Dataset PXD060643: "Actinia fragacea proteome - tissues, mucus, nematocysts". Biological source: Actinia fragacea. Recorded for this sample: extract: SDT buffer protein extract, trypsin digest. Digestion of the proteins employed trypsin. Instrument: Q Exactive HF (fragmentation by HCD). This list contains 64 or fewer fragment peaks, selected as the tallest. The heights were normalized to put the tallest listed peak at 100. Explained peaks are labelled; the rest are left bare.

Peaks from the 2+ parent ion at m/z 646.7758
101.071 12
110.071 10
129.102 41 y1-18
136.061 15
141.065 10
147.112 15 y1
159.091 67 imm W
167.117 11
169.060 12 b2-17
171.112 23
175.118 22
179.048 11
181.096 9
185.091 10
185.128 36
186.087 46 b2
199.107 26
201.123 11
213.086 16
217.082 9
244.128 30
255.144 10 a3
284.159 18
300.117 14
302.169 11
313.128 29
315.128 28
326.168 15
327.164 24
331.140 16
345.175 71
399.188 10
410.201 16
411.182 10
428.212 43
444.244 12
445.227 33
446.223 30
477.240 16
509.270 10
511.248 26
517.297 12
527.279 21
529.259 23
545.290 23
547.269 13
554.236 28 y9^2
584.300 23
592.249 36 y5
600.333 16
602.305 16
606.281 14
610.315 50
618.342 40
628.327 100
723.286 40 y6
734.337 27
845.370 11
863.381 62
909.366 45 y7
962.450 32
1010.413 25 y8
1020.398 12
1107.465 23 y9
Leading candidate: ANPTWMGNNC[Carbamidomethyl]K
Estimated probability: 99%
PTMs: carbamidomethylation on C10
Chemical formula: C53H81N17O17S2
Calculated mass: 1291.5438 Da
Precursor mass error: -5.2 ppm
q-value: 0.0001
Neutral mass: 1291.537 Da
Termini: one end was not made by the enzyme